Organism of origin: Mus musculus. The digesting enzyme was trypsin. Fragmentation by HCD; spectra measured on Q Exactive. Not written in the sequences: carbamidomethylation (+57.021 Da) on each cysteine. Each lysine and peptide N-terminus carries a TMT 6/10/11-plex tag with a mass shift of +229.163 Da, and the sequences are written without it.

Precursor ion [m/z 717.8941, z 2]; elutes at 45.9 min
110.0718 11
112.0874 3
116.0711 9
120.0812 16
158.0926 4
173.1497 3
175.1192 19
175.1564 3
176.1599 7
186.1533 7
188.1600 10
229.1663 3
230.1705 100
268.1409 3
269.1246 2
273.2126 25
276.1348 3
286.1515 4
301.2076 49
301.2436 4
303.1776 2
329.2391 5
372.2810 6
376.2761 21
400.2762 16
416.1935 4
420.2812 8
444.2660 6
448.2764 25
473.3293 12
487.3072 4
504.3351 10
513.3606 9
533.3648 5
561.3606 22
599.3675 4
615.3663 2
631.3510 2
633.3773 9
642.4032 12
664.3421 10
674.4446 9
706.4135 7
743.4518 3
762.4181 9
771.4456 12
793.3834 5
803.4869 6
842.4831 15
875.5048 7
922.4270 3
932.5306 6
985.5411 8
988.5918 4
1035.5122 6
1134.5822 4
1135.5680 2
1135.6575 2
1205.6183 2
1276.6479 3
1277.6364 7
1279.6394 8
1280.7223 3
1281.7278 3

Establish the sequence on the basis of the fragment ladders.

The precursor's neutral mass is 1433.774 Da, given m/z 717.8941 and charge 2+.

Reading the y ions from the C-terminus, with water plus a proton (19.018) as the start:
y1 175.1192: +156.1014 = R
y2 303.1776: +128.0584 = Q
y 664.3421: +361.1645 = a stretch that the mass alone does not identify
y 793.3834: +129.0413 = E
y 922.4270: +129.0436 = E
y 1035.5122: +113.0852 = L/I
y 1134.5822: +99.0700 = V
Step from the last y ion to MH+: 300.20 = A with the terminal +229.16

Series: b; read from: N-terminus; start: a proton (1.007):
b1 301.2076: +300.2003 = A with the terminal +229.16
b2 400.2762: +99.0686 = V
b3 513.3606: +113.0844 = L/I
b4 642.4032: +129.0426 = E
b5 771.4456: +129.0424 = E
b6 842.4831: +71.0375 = A
b7 985.5411: +143.0580 = E(+14.02)
Mass difference, last b ion to MH+ minus H2O: 431.23 = a stretch that the mass alone does not identify

From b 985.5411, y 303.1776 and the neutral mass: 147.07 = F

Calculated mass 1433.772 Da; matched peptide AVLEEAE(me)FQR. The masses do not tell L from I, so that choice is not read from the ladders.

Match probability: 90%
Peaks accounted for:
m/z 112.0874: Imm-R-NH3
m/z 120.0812: Imm-F
m/z 158.0926: y1-NH3+
m/z 175.1192: y1+
m/z 230.1705: intact tag
m/z 273.2126: a1+
m/z 286.1515: y2-NH3+
m/z 301.2076: b1+
m/z 303.1776: y2+
m/z 372.2810: a2+
m/z 400.2762: b2+
m/z 513.3606: b3+
m/z 642.4032: b4+
m/z 664.3421: y5+
m/z 743.4518: a5+
m/z 771.4456: b5+
m/z 793.3834: y6+
m/z 842.4831: b6+
m/z 922.4270: y7+
m/z 985.5411: b7+
m/z 1035.5122: y8+
m/z 1134.5822: y9+